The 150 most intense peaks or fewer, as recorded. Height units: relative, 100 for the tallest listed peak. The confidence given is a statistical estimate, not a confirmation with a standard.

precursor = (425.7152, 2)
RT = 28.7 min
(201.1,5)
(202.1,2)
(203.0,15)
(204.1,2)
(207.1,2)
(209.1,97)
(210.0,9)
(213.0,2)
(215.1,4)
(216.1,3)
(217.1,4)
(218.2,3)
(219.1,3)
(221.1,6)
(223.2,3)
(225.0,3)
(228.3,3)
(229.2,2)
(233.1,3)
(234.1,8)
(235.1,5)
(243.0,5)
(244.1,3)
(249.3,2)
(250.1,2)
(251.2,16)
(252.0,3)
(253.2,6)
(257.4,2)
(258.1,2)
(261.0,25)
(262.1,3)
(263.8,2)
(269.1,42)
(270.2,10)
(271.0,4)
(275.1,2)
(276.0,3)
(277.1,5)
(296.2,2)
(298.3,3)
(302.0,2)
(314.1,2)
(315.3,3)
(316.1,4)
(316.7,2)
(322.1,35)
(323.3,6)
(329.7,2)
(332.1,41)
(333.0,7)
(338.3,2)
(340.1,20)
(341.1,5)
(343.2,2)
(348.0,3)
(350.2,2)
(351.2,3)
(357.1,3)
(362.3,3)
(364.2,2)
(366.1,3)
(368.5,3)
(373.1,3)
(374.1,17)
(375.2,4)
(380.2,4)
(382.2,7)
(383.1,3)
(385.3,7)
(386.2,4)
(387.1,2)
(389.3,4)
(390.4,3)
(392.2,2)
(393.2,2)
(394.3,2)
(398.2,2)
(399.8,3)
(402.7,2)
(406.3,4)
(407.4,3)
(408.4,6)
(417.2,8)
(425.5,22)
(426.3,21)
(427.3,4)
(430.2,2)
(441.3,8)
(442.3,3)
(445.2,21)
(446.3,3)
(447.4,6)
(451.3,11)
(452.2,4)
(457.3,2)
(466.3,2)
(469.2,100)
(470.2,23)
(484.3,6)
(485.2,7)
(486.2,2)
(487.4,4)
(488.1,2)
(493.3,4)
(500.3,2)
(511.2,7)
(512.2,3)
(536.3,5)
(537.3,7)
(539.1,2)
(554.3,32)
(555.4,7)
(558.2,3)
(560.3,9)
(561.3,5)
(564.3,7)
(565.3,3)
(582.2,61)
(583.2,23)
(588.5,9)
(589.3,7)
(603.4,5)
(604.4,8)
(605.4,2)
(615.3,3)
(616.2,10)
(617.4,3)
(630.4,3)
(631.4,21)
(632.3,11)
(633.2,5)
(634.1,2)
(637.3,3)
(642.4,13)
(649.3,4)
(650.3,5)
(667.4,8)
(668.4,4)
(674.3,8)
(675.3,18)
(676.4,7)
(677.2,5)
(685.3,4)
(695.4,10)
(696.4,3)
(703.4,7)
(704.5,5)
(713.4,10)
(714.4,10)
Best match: HAMEIIH [almost certain]
Chemical formula: C37H59N11O10S
Monoisotopic mass: 849.4167 Da
Explained intensity: 38%
Bond coverage: 6 of 6
Precursor neutral mass: 849.416 Da
Residues whose order the peaks leave open: none
Interpreted peaks: [(469.2, "b4"), (209.1, "b2"), (582.2, "b5"), (269.1, "y2"), (322.1, "b3-H2O or y5^2"), (470.2, "b4 isotope"), (583.2, "b5 isotope"), (340.1, "b3"), (251.2, "y2-H2O"), (642.4, "y5"), (695.4, "b6"), (713.4, "y6"), (667.4, "a6"), (382.2, "y3"), (696.4, "b6 isotope")]

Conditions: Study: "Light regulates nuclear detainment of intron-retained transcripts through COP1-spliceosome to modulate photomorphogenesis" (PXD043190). Sample species: Arabidopsis thaliana. Experimental condition: genotype: DCS6 overexpression (YFP tag); treatment: immunoprecipitation bait DCS6 (YFP tag). Digest: trypsin. Tandem mass spectra were obtained on Orbitrap Fusion by means of HCD fragmentation. Low-resolution MS/MS; allow 0.5 m/z on fragment masses.